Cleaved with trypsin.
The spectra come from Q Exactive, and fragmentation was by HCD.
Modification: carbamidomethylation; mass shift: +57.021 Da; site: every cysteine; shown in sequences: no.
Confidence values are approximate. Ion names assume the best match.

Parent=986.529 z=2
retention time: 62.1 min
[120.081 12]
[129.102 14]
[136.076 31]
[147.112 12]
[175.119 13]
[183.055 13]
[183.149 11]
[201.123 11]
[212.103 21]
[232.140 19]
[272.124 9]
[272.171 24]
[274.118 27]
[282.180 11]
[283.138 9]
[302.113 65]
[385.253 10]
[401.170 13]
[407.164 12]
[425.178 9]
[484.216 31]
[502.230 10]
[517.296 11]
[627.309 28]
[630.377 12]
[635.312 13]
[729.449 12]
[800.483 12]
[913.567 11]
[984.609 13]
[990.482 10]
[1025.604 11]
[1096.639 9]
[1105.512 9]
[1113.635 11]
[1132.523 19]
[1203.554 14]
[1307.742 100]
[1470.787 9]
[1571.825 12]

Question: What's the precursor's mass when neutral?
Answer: 1971.043 Da; that is (m/z − 1.00728) times 2.

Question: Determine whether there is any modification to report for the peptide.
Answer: No, there is none to report.

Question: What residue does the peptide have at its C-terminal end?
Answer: Arginine, i.e. R.

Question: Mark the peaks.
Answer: 175.12 = y1, 272.17 = y2, 385.25 = y3, 1025.60 = y9, 1096.64 = y10, 1307.74 = y12, 1470.79 = y13, 1571.83 = y14, 302.11 = b2, 502.23 = b4, 484.22 = b4-H2O, 274.12 = a2, 201.12 = internal-VT, 212.10 = internal-PN, 283.14 = internal-PNA, 136.08 = Y immonium

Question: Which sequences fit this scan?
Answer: DWVTYPNASALQQILPR (confidence 0.90)

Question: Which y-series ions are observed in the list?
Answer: y1, y2, y3, y9, y10, y12, y13 and y14.